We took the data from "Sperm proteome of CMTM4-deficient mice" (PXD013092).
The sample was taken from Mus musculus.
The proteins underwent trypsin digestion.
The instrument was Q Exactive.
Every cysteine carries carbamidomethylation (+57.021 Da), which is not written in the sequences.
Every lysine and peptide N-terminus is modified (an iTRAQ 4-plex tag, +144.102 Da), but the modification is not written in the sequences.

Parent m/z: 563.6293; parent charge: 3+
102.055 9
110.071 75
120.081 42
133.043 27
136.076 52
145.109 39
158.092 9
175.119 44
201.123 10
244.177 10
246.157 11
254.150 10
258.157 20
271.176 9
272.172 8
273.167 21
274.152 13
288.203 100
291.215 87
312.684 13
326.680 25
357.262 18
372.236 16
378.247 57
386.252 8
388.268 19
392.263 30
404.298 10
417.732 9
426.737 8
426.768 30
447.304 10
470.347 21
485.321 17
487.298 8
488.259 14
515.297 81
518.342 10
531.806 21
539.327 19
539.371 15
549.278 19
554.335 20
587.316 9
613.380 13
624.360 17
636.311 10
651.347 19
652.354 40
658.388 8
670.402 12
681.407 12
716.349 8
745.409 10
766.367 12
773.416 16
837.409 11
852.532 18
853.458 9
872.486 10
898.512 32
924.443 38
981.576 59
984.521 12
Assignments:
imm E 102.06
imm H 110.07
imm F 120.08
intact tag 145.11
y1-NH3 158.09
y1 175.12
y2-NH3 271.18
b1 273.17
y2 288.20
b4 2+ 326.68
b2 386.25
b6-H2O 2+ 417.73
b6 2+ 426.74
a3 487.30
b3 515.30
a4 624.36
y5 651.35
b4 652.35
y6 766.37
y7 837.41
y8 924.44
Candidate peptides:
1) QLEHISADTFDIR (confidence 0.99)
Modifications: only the fixed ones; Calculated mass: 1687.8651 Da; Backbone bonds with an ion: 10 of 12; From protein: MMTV17orf/sag transmembrane protein type II (Q61912); Taxon: Mus musculus; Measured neutral mass: 1687.866 Da